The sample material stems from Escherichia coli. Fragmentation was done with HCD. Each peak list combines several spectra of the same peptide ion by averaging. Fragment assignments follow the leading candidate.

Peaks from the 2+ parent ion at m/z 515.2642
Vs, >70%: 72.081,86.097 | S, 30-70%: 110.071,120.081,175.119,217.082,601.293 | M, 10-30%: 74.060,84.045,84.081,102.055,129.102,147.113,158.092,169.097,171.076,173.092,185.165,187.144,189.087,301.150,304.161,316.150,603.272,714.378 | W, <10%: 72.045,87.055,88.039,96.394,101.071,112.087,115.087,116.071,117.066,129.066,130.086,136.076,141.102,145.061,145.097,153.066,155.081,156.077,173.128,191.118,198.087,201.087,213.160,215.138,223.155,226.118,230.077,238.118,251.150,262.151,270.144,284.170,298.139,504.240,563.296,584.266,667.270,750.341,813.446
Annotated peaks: [(175.119, "y1"), (304.161, "y2"), (504.240, "y4"), (601.293, "y5"), (301.150, "y5++"), (714.378, "y6"), (813.446, "y7"), (217.082, "b2"), (316.150, "b3"), (158.092, "y1-NH3"), (584.266, "y5-NH3"), (298.139, "b3-H2O"), (74.060, "a1"), (189.087, "a2"), (141.102, "internal PA-CO"), (169.097, "internal PA"), (173.092, "internal AE-CO"), (185.165, "internal VL-CO"), (201.087, "internal AE"), (213.160, "internal VL"), (72.081, "imm(V)"), (84.045, "imm(E-H2O)"), (86.097, "imm(L/I)"), (88.039, "imm(D)"), (102.055, "imm(E)"), (112.087, "imm(R-NH3)")]
Candidate sequences:
#1 TDVLPAEER (99%)
PTMs: none | Monoisotopic mass: 1028.5138 Da | Explained intensity: 62% | Taxon: Escherichia coli